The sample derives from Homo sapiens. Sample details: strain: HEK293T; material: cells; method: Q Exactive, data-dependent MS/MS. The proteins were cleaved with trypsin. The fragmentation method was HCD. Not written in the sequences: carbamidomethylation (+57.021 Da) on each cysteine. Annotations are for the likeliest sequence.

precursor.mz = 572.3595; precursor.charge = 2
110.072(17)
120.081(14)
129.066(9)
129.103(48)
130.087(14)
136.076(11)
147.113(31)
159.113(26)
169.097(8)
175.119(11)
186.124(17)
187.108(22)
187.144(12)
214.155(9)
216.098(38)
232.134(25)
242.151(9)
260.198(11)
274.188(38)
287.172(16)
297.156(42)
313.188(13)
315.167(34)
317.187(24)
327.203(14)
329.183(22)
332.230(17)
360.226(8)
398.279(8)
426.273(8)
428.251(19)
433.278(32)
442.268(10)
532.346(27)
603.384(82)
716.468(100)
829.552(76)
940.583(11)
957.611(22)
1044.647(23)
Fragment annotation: 147.113 [y1 +K], 332.230 [y3 +GK], 433.278 [y4 +T], 532.346 [y5 +V], 603.384 [y6 +A], 716.468 [y7 +L], 829.552 [y8 +L], 957.611 [y9 +Q], 1044.647 [y10 +S], 187.108 [b2 +VS], 315.167 [b3 +Q], 428.251 [b4 +L], 129.103 [y1-H2O], 130.087 [y1-NH3], 940.583 [y9-NH3], 169.097 [b2-H2O], 297.156 [b3-H2O], 159.113 [a2], 287.172 [a3], 186.124 [int. GK], 214.155 [int. QL-CO], 216.098 [int. SQ], 242.151 [int. QL], 329.183 [int. SQL], 426.273 [int. QLLA], 442.268 [int. SQLL]
ID: VSQLLAVTGKK
Probability: 0.99
PTMs: none
Calculated mass: 1142.7023 Da
Mass error: +1.9 ppm
Source protein: Core-binding factor subunit beta (CBFB, Q13951)
Protein positions: 168-178
Taxon: Homo sapiens
Measured neutral mass: 1142.704 Da
Order not fixed by the main ion series: G9-K10